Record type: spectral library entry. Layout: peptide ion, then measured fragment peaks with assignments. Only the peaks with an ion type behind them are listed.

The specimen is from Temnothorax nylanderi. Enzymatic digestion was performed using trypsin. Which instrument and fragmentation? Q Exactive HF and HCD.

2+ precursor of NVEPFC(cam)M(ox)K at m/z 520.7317
120.0811 (Intensität 7) <F immonium>
129.1022 (Intensität 5) <y1-18>
186.1240 (Intensität 100) <a2>
197.0930 (Intensität 7) <b2-17>
214.1189 (Intensität 33) <b2>
294.1480 (Intensität 7) <y2>
343.1628 (Intensität 9) <b3>
349.6541 (Intensität 7) <y5^2>
390.1814 (Intensität 11) <y3-64>
405.1598 (Intensität 9) <internal PFC(cam)>
454.1799 (Intensität 15) <y3>
537.2524 (Intensität 7) <y4-64>
601.2520 (Intensität 6) <y4>
634.3035 (Intensität 28) <y5-64>
698.3008 (Intensität 34) <y5>
763.3479 (Intensität 8) <y6-64>
809.3333 (Intensität 13) <y6-18>
827.3425 (Intensität 7) <y6>
P(correct): 99%